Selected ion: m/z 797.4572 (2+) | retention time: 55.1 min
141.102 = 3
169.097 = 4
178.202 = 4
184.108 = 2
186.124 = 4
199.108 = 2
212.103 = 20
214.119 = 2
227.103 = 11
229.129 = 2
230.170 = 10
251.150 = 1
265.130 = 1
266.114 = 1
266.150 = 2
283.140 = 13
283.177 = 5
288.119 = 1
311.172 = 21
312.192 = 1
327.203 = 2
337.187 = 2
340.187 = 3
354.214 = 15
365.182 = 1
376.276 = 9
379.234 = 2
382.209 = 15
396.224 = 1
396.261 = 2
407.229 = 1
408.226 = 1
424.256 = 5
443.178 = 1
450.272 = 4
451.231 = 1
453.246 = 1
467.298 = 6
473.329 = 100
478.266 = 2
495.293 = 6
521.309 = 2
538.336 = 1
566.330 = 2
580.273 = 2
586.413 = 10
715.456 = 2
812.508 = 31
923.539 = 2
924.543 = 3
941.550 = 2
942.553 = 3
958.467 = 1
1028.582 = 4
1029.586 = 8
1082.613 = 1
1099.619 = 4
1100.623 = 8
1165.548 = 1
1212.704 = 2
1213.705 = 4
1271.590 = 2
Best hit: APNVLASEPEIPK(tmt)
Confidence in the match: confident, 99%
PTMs: a TMT 6/10/11-plex tag on K13
Chemical formula: C69[13C]4H121N16[15N]O22
Theoretical neutral mass: 1592.8977 Da
Mass error: +1.4 ppm
Share of listed intensity explained: 83%
Bond coverage: 11 of 12
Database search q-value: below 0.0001
Protein match: Adenylate kinase 2, mitochondrial (Ak2, Q9WTP6)
Location: 2-14
Neutral mass: 1592.900 Da
Labelled peaks: a(2) (141.102); b(2) (169.097); internal PN-CO (184.108); internal NV-CO (186.124); internal EP-CO (199.108); internal PN (212.103); internal NV (214.119); internal EP (227.103); intact tag (230.170); b(3)-H2O (265.130); b(3)-NH3 (266.114); b(3) (283.140); internal ASE (288.119); internal PNV (311.172); internal NVL (327.203); internal PEI (340.187); a(4) (354.214); b(4)-NH3 (365.182); y(1) (376.276); b(4) (382.209); internal PNVL (424.256); internal SEPE (443.178); a(5) (467.298); y(2) (473.329); b(5)-NH3 (478.266); b(5) (495.293); a(6) (538.336); b(6) (566.330); y(3) (586.413); y(4) (715.456); y(5) (812.508); y(6)-H2O (923.539); y(6) (941.550); y(7) (1028.582); y(8) (1099.619); y(9) (1212.704)

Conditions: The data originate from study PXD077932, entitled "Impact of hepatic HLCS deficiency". Species of origin: Mus musculus. Sample details: run type: fraction series; material: liver; genotype: Hlcs floxed; time: 24 h fasted; tmt mix: eGFP-injected control and iCre-injected Hlcs liver knockout; fraction: 22. The sample was digested using trypsin. Tandem mass spectra were obtained on Orbitrap Fusion Lumos by means of HCD fragmentation.